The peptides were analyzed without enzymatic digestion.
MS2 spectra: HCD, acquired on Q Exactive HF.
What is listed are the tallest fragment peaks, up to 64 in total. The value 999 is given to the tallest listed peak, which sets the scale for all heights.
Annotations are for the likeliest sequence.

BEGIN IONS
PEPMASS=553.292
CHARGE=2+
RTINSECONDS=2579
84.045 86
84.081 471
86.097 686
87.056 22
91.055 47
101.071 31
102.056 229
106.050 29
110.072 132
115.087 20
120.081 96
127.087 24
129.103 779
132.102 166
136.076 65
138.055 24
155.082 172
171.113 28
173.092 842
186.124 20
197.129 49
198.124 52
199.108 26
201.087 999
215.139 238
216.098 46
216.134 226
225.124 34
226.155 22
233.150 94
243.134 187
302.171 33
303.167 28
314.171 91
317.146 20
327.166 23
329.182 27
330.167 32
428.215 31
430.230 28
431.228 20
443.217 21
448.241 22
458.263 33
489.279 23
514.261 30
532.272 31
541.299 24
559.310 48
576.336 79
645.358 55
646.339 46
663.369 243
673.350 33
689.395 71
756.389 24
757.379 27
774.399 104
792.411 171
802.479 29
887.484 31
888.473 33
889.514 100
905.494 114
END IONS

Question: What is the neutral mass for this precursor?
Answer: 1104.569 Da, i.e. (m/z − 1.00728) × 2.

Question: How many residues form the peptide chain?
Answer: Residue count: 10.

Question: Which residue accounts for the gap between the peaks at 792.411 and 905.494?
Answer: The match is leucine or isoleucine (L/I): gap 113.083, residue mass 113.084.

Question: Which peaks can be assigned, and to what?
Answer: y1+ (132.102), y2+ (233.150), y4+ (448.241), y5+ (576.336), y6+ (663.369), y7+ (792.411), y8+ (905.494), b2+ (201.087), b3+ (314.171), b4+ (443.217), y2-H2O+ (215.139), y3-H2O+ (329.182), y3-NH3+ (330.167), y4-H2O+ (430.230), y5-NH3+ (559.310), y6-H2O+ (645.358), y6-NH3+ (646.339), y7-H2O+ (774.399), y8-H2O+ (887.484), y8-NH3+ (888.473), b8-H2O++ (428.215), a2+ (173.092), internal SK-H2O (198.124), internal TN (216.098), internal SK (216.134), internal EL-H2O (225.124), internal EL (243.134), internal TNT (317.146), internal SKTN (431.228), internal LESK (458.263), Imm-E-H2O (84.045), Imm-K-NH3 (84.081), Imm-L/I (86.097), Imm-N (87.056), Imm-E (102.056)

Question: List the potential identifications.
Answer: AELESKTNTL (99%)

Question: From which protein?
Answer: Centrosomal protein of 55 kDa (CEP55, Q53EZ4), residues 140 to 149.

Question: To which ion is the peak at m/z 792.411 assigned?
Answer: m/z 792.411 is y7+: the last 7 residues (ESKTNTL), charge 1+.